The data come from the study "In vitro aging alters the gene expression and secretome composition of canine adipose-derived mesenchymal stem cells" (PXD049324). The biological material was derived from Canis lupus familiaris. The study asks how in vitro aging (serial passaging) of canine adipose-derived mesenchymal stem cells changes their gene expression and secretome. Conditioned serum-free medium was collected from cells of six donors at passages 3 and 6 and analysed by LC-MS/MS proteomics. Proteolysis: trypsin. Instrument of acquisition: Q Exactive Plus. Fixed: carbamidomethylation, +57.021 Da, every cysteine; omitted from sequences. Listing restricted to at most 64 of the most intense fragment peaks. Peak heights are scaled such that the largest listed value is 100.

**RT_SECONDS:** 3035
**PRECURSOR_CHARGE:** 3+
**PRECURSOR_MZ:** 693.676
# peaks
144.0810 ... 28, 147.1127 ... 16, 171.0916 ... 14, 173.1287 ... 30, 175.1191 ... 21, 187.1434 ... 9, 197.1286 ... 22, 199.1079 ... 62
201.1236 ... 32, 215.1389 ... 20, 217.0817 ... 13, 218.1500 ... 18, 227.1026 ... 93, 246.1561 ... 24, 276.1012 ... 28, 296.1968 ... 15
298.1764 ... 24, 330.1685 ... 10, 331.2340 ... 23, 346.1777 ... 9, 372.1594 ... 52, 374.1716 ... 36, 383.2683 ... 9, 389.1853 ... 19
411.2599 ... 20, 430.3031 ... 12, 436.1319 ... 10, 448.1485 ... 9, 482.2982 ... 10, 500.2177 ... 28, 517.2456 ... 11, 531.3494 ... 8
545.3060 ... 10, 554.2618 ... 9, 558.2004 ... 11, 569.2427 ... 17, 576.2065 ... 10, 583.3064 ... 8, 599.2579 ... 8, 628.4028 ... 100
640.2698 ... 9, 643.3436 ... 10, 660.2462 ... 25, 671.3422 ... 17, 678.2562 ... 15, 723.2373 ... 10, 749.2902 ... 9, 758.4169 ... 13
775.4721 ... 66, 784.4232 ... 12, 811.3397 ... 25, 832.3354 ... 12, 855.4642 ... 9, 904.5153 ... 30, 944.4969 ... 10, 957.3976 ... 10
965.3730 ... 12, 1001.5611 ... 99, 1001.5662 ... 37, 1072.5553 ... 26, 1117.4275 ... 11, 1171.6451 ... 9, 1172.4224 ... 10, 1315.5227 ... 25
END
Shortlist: {"ELM(ox)QCATDLPEFPTVLAK": "confident"}
Theoretical neutral mass: 2078.0064 Da; Matched intensity: 48%; Precursor neutral mass: 2078.006 Da
Explained peaks: 147.1127 y1; 218.1500 y2; 331.2340 y3; 430.3031 y4; 531.3494 y5; 628.4028 y6; 775.4721 y7; 904.5153 y8; 1001.5662 y9; 678.2562 b5; 749.2902 b6; 965.3730 b8; 201.1236 y2-NH3; 372.1594 b3-H2O; 500.2177 b4-H2O; 660.2462 b5-H2O; 832.3354 b7-H2O; 215.1389 a2; 298.1764 int. PTV; 330.1685 int. TDL; 346.1777 int. FPT; 374.1716 int. PEF; 389.1853 int. LM(ox)Q; 411.2599 int. PTVL; 436.1319 int. M(ox)QC; 448.1485 int. CATD; 482.2982 int. PTVLA; 671.3422 int. PEFPTV
Another precursor seems to contribute: ITVAGWNVLADAR (2+), giving 175.1191 y1; 246.1561 y2; 545.3060 y5; 758.4169 y7; 944.4969 y8; 1072.5553 y10